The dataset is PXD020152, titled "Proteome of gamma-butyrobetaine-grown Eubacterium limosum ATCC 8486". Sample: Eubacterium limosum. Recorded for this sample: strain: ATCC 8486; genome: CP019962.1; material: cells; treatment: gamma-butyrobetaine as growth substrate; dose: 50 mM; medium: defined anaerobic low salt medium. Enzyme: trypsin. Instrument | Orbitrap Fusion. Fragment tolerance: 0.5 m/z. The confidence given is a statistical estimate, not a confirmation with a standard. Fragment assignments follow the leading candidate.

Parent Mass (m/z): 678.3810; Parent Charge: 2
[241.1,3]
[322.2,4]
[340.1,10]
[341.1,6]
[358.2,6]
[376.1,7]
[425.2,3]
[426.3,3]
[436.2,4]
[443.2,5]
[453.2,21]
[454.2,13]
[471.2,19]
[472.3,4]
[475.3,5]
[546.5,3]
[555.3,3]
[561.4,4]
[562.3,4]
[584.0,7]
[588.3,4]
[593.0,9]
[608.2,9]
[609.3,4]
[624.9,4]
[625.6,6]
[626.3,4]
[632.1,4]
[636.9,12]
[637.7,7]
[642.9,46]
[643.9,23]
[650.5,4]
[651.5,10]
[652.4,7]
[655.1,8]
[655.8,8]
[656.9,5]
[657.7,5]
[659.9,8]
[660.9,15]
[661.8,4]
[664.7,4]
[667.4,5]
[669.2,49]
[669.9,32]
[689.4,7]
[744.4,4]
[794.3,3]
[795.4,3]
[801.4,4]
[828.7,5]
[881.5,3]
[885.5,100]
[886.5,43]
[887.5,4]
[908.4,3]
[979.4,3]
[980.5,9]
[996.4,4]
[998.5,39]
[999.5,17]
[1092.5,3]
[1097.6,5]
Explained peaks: y3 +NDK (376.1); y4 +V (475.3); y5 +L (588.3); y6 +T (689.4); y8 +PV (885.5); y9 +L (998.5); y10 +V (1097.6); y11++ +S (593.0); b5 (471.2); b7 +PV (667.4); b9 +TL (881.5); b10 +V (980.5); b3-H2O (241.1); b4-H2O (340.1); b5-H2O (453.2); parent-H2O++ (669.2); b5 isotope (472.3); y8 isotope (886.5); y9 isotope (999.5)
Candidate sequences:
1) GNSVLPVTLVNDK [0.99]
Molecular formula: C59H102N16O20; Theoretical neutral mass: 1354.7456 Da; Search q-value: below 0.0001; Species: Eubacterium limosum; Neutral mass: 1354.747 Da; Residues whose order the peaks leave open: G1-N2, P6-V7, N11-K13